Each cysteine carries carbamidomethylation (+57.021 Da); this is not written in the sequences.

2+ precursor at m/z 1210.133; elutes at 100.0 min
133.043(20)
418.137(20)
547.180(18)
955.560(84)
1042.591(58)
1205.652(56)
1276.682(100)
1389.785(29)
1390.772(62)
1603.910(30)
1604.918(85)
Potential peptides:
#1 AACDELGVTLIAYSPIAQGALTGK - 90%
Modifications: only the fixed ones
Elemental formula: C106H175N27O35S
Calculated mass: 2418.2465 Da
Share of listed intensity explained: 74%
Cleavages seen: 8 of 23
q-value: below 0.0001
Protein's organism: Solanum lycopersicum
Precursor neutral mass: 2418.251 Da
Peak assignments:
133.043	C(cam) immonium
418.137	b4
547.180	b5
955.560	y10
1042.591	y11
1205.652	y12
1276.682	y13
1389.785	y14
1603.910	y16

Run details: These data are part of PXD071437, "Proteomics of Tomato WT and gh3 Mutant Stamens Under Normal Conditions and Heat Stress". Taxon: Solanum lycopersicum. Experimental condition: strain: Micro-Tom; material: stamens from 10 mm floral buds. Protease for the digest: trypsin. The instrument used was Q Exactive.